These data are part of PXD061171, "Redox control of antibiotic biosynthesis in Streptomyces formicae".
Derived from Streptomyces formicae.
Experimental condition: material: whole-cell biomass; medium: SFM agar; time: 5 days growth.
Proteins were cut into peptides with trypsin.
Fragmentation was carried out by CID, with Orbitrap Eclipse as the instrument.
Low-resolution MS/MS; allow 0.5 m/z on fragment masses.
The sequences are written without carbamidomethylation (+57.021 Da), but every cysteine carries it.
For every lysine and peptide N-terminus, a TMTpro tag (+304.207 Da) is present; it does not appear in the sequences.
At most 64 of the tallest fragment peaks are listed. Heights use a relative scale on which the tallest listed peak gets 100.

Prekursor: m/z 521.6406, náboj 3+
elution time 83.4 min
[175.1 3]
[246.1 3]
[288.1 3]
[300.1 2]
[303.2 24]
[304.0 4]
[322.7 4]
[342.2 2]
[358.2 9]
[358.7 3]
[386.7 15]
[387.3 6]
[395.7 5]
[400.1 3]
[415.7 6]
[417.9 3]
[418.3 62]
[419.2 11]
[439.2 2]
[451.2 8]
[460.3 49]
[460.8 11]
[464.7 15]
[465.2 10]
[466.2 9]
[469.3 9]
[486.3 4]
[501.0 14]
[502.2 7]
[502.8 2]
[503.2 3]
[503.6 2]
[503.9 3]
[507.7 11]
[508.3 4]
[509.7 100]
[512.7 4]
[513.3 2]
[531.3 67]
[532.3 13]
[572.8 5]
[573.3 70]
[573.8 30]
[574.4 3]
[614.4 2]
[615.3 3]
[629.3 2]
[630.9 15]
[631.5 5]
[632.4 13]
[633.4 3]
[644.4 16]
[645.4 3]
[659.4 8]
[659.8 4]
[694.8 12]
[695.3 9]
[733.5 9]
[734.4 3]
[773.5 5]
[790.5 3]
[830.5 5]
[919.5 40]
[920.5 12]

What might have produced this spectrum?
LLTTGELLDGAR, probability 99%

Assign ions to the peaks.
m/z 175.1: y1
m/z 246.1: y2
m/z 303.2: y3
m/z 531.3: y5
m/z 644.4: y6
m/z 322.7: y6(2+)
m/z 773.5: y7
m/z 387.3: y7(2+)
m/z 830.5: y8
m/z 415.7: y8(2+)
m/z 632.4: b3
m/z 733.5: b4
m/z 790.5: b5
m/z 919.5: b6
m/z 460.3: b6(2+)
m/z 630.9: b9(2+)
m/z 659.4: b10(2+)
m/z 694.8: b11(2+)
m/z 614.4: b3-H2O
m/z 418.3: b1 or y4
m/z 507.7: y10-H2O(2+) or b7-H2O(2+)
m/z 573.3: y11(2+) or b8(2+)
m/z 532.3: y5 M+1
m/z 633.4: b3 M+1
m/z 645.4: y6 M+1
m/z 734.4: b4 M+1
m/z 920.5: b6 M+1